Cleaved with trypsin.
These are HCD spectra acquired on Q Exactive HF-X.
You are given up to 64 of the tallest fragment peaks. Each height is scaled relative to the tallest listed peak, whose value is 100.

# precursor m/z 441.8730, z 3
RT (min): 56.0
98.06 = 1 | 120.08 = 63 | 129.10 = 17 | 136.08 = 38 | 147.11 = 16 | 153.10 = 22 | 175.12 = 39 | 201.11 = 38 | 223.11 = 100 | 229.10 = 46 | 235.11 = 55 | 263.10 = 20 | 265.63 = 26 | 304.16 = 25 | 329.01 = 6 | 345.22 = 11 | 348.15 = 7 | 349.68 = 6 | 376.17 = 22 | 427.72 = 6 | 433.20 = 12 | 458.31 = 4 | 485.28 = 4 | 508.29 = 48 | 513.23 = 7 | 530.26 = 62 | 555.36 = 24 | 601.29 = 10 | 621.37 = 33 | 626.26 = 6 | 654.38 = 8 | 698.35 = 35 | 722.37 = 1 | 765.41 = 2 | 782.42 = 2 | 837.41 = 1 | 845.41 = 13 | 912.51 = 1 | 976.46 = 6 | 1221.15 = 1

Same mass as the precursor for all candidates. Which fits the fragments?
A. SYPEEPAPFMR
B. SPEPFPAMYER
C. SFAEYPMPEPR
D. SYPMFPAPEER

The answer is D, SYPMFPAPEER. Matched b and y fragment ions: 3 for A, 2 for B, 2 for C and 11 for D.

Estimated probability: 0.99
Identified fragments:
120.08: imm. F
136.08: imm. Y
175.12: y1
201.11: PM-CO internal
223.11: a2
229.10: PM internal
265.63: y4^2
304.16: y2
349.68: y6^2
376.17: PMF internal
433.20: y3
513.23: y4-NH3
530.26: y4
601.29: y5
626.26: b5
698.35: y6
845.41: y7
976.46: y8